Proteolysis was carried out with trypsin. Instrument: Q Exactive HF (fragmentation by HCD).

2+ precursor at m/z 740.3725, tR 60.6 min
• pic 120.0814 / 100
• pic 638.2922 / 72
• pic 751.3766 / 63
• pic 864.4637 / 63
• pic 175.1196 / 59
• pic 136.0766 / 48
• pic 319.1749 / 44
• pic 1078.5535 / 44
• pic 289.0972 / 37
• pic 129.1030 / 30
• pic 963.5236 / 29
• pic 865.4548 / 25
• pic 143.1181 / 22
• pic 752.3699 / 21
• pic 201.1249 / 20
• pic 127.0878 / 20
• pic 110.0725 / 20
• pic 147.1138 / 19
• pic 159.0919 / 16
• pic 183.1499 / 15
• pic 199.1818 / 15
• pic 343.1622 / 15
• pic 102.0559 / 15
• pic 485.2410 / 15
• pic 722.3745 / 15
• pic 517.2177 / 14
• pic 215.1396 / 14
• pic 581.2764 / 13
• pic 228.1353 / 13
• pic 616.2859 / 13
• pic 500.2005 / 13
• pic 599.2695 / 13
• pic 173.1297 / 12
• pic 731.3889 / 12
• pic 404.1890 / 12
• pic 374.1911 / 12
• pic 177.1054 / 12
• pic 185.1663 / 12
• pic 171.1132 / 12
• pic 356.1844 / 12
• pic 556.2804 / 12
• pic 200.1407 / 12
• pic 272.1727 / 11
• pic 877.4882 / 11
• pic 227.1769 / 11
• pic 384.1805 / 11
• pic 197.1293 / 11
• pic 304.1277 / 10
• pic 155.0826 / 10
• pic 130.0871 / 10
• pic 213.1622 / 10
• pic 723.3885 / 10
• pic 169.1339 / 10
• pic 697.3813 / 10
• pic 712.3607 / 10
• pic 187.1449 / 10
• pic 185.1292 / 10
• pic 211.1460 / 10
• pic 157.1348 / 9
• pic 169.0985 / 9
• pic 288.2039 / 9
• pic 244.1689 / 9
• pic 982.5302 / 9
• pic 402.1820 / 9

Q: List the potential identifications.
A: ACNLDVILGFDGSR
Certainty: confident
Alternative assignments: nothing close

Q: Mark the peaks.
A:
120.0814: imm(F)
638.2922: y6
751.3766: y7
864.4637: y8
175.1196: y1
319.1749: y3
1078.5535: y10
289.0972: b3
963.5236: y9
143.1181: internal-LG-CO
199.1818: internal-IL-CO
343.1622: internal-NLD
517.2177: b5
581.2764: y5
228.1353: internal-NL
616.2859: b6
185.1663: internal-VI-CO
171.1132: internal-LG
200.1407: internal-NL-CO
227.1769: internal-IL
213.1622: internal-VI
402.1820: b4

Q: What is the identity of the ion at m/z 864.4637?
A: m/z 864.4637: y8, the last 8 residues (ILGFDGSR), charge 1+.

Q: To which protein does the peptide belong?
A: Collagen alpha-3(VI) chain (COL6A3, P12111), residues 1834 to 1847.

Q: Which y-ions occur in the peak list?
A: y1, y3, y5, y6, y7, y8, y9 and y10.